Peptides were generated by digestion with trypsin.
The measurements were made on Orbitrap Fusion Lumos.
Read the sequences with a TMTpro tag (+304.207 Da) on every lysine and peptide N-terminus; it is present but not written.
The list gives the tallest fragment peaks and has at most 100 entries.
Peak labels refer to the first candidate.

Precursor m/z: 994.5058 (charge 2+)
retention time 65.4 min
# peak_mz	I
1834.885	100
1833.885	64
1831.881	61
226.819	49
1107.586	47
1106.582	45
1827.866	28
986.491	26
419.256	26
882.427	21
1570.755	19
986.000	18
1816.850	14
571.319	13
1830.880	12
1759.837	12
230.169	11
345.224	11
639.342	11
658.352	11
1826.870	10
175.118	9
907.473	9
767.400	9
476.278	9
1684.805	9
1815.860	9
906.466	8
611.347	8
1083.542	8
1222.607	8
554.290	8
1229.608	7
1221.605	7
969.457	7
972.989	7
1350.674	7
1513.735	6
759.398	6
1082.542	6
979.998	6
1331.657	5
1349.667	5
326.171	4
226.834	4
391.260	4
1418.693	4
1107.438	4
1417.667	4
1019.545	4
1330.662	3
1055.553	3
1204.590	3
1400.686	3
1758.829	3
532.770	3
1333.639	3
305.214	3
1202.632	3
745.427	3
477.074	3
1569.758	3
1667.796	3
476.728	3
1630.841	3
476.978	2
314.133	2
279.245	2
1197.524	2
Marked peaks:
175.118 y1 +R
345.224 y3 +VA
571.319 y5 +PE
658.352 y6 +S
759.398 y7 +T
906.466 y8 +F
1019.545 y9 +L
1106.582 y10 +S
1221.605 y11 +D
1349.667 y12 +Q
1569.758 y14 +GY
419.256 b1 +N
476.278 b2 +G
639.342 b3 +Y
767.400 b4 +Q
882.427 b5 +D
969.457 b6 +S
1082.542 b7 +L
1229.608 b8 +F
1330.662 b9 +T
554.290 y5-NH3
1204.590 y11-NH3
1331.657 y12-H2O
391.260 a1
611.347 a3
986.000 precursor-NH3²⁺
314.133 internal SPE
326.171 internal PEV
305.214 cleaved tag
907.473 y8 iso1
1083.542 b7 iso1
1107.586 y10 iso1
1222.607 y11 iso1
1350.674 y12 iso1
Matches:
* NGYQDSLFTSPEVAR (99%)
Chemical formula: C81[13C]7H135N21[15N]2O29 | Precursor mass error: -0.1 ppm | Explained intensity: 42% | Order not shown by the fragments: P11-E12, V13-A14